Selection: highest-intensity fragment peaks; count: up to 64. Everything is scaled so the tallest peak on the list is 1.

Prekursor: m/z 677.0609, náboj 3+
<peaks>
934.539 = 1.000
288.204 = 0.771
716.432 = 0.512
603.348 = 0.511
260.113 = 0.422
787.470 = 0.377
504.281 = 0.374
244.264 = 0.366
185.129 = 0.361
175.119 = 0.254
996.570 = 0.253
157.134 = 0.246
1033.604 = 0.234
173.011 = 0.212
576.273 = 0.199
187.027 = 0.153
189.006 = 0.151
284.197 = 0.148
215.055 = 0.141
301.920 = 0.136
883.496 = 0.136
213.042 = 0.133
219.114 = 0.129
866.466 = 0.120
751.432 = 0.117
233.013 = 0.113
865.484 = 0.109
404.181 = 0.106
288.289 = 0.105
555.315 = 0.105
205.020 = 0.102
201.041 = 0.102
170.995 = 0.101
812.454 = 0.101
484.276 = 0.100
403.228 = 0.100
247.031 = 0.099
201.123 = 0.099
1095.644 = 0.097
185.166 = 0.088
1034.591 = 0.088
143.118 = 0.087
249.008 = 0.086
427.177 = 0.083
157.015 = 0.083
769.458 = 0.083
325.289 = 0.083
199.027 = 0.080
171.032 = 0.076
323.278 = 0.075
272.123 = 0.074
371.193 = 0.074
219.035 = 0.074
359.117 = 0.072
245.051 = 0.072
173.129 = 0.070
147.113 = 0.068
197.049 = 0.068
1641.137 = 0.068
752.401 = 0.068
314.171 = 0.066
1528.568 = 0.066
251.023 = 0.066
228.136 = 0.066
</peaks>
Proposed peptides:
* LAVAEALTNLVFALVTDLR | 99%
PTMs: none | Molecular formula: C93H157N23O27 | Error: -0.5 ppm | Matched intensity: 60% | Bonds covered: 14 of 18 | Source protein: Phosphoribosylformylglycinamidine synthase (PFAS, O15067) | Protein positions: 742-760 | Taxon: Homo sapiens | Neutral mass: 2028.161 Da | Residues whose order the peaks leave open: L1-A2, A4-E5, L7-N9
Peak annotations: y1 +R = 175.119, y2 +L = 288.204, y3 +D = 403.228, y4 +T = 504.281, y5 +V = 603.348, y6 +L = 716.432, y7 +A = 787.470, y8 +F = 934.539, y9 +V = 1033.604, b2 +LA = 185.129, b3 +V = 284.197, b5 +AE = 484.276, b6 +A = 555.315, b9 +LTN = 883.496, b10 +L = 996.570, b11 +V = 1095.644, b8-H2O = 751.432, b9-H2O = 865.484, b9-NH3 = 866.466, a2 = 157.134, int(VT-CO) = 173.129, int(VT) = 201.123, int(FA) = 219.114, int(NL) = 228.136, int(AEA) = 272.123, int(EAL) = 314.171, int(AVAE) = 371.193

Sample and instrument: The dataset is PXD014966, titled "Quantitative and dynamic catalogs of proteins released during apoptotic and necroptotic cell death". Sample species: Homo sapiens. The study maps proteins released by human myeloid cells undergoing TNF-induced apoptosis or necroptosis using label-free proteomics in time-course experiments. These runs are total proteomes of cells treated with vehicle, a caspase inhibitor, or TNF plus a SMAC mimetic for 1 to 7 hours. enzyme=trypsin. Fragmentation = HCD.